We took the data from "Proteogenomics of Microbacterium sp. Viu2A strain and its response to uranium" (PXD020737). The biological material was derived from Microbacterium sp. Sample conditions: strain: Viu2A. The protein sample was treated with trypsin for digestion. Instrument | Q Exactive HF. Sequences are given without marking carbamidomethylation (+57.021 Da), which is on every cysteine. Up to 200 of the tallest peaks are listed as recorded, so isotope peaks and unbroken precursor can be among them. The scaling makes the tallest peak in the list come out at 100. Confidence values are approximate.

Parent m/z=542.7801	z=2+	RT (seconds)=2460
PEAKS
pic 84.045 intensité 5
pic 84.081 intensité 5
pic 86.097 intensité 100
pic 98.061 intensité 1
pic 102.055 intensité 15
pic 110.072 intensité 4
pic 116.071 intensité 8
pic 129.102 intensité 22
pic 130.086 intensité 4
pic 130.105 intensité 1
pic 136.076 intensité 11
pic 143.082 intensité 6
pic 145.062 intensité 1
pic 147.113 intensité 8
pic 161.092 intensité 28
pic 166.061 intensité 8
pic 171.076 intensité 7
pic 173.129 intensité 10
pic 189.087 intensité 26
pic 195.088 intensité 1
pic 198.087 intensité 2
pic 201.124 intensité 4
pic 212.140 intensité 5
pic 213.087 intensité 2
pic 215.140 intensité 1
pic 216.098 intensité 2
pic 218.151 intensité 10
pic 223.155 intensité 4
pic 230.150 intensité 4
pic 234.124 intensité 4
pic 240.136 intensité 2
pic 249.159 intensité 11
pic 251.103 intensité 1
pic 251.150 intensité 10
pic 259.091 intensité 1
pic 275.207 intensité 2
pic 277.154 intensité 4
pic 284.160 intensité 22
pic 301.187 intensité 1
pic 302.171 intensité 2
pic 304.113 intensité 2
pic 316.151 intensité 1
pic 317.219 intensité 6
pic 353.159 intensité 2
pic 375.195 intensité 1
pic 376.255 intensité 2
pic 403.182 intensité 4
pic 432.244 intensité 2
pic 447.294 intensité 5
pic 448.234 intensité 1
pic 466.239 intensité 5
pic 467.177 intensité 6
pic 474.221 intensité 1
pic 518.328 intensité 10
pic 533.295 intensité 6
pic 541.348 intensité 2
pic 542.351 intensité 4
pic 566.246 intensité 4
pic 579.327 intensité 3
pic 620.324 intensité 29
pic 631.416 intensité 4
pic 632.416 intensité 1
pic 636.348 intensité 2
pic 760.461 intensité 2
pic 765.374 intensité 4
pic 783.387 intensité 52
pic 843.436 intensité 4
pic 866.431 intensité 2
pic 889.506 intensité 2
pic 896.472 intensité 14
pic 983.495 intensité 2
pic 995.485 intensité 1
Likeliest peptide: TSIYSTDVAK [0.99]
Mods: none | Calculated mass: 1083.5448 Da | Precursor mass error: +0.8 ppm | Matched intensity: 71%
Peak identities: immonium K-NH3 = 84.081, immonium L/I = 86.097, y1-H2O = 129.102, y1-NH3 = 130.086, y1-H2O iso1 = 130.105, immonium Y = 136.076, y1 = 147.113, a2 = 161.092, b2-H2O = 171.076, b2 = 189.087, y2-NH3 = 201.124, y2 = 218.151, int IY-CO = 249.159, int YS = 251.103, int IY = 277.154, b3-H2O = 284.160, b3 = 302.171, int STD = 304.113, int TDV = 316.151, y3 = 317.219, int STDV = 403.182, y4 = 432.244, int YSTD = 467.177, y5 = 533.295, y6 = 620.324, y7-H2O = 765.374, y7 = 783.387, y8 = 896.472, y9 = 983.495